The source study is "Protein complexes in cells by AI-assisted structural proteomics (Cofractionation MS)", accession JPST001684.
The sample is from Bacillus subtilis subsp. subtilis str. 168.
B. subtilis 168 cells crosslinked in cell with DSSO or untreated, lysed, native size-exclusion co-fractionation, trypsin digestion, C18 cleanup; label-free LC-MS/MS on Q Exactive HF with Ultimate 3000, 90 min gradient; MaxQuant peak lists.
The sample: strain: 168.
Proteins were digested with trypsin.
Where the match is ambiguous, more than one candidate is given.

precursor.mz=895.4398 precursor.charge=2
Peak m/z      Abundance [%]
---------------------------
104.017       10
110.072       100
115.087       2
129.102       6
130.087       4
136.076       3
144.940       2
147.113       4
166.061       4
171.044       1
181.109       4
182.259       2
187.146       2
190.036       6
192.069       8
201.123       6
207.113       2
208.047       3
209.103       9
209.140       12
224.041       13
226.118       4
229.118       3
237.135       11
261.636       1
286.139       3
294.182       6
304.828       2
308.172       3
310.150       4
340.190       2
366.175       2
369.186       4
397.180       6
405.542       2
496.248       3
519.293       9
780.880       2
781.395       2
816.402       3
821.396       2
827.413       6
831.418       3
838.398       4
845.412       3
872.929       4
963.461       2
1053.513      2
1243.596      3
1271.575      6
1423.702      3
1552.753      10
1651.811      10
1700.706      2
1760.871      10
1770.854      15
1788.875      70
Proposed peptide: RWNGEALPESMPQFK (fairly confident)
Share of listed intensity explained: 12%
Cleavages seen: 5 of 14
Protein match: NADH dehydrogenase-like protein YutJ (yutJ, O32117)
Protein positions: 298-312
Residues the ladder does not order: R1-L7, P8-E9, S10-M11, P12-Q13
Fragment assignments: 147.113 = y1 | 294.182 = y2 | 519.293 = y4 | 963.461 = y8 | 827.413 = b7 | 1053.513 = b9 | 1271.575 = b11 | 129.102 = y1-H2O | 130.087 = y1-NH3 | 496.248 = b4-H2O | 1243.596 = a11